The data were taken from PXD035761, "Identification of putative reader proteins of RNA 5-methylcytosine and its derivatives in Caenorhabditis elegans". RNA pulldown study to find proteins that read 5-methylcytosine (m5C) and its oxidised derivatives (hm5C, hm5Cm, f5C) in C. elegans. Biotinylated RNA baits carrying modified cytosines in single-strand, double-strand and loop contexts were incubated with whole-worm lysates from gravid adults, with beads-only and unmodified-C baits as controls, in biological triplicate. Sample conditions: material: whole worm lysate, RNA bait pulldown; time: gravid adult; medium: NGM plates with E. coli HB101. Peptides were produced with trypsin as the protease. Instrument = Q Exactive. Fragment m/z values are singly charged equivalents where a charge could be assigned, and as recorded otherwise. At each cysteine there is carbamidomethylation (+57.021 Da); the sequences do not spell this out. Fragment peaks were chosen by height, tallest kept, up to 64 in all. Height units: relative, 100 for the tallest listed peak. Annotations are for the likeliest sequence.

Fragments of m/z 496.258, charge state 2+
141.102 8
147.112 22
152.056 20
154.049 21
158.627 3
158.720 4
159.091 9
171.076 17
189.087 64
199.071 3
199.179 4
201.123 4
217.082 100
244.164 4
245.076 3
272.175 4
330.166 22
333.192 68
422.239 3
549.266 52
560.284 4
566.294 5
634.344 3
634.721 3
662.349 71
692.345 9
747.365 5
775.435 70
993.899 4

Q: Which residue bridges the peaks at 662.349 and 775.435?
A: The gap is 113.086, which matches leucine or isoleucine (L/I), residue mass 113.084.

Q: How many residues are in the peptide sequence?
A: Length: 8 residues.

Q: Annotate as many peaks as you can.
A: 147.112 [y1]; 159.091 [W immonium]; 189.087 [a2]; 199.071 [b2-H2O]; 201.123 [int. LS]; 217.082 [b2]; 330.166 [b3]; 333.192 [y2]; 549.266 [y4]; 662.349 [y5]; 775.435 [y6]

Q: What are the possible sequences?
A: SEILSEWK (prob. 99%)

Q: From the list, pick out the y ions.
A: y1, y2, y4, y5 and y6.